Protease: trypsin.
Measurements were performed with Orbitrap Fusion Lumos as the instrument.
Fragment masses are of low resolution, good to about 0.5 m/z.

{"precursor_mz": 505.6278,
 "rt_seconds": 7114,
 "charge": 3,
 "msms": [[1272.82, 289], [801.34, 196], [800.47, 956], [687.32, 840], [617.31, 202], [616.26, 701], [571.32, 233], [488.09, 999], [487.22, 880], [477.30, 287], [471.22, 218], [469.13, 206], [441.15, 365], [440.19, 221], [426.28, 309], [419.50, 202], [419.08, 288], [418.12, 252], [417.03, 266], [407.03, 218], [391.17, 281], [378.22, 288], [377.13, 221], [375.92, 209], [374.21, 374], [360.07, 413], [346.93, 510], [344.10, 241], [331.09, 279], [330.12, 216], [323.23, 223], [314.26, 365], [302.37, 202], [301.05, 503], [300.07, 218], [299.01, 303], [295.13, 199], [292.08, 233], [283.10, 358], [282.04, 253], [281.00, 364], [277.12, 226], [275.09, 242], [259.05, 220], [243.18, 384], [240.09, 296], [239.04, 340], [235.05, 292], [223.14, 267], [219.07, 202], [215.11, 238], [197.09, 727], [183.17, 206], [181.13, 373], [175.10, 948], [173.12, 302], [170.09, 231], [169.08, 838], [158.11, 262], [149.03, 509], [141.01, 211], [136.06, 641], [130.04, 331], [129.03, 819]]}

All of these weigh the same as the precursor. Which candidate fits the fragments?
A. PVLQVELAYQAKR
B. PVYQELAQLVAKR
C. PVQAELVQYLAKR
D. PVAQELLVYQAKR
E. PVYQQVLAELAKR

PVYQQVLAELAKR, choice E.

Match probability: 0.99
What each peak is: Y immonium 136.06, y1-NH3 158.11, a2 169.08, y1 175.10, b2 197.09, y6++ 344.10, b3 360.07, y3 374.21, y11+++ 440.19, b4-NH3 471.22, y4 487.22, b4 488.09, b10++ 571.32, b5 or y5 616.26, y6 687.32, y7 800.47, y7 M+1 801.34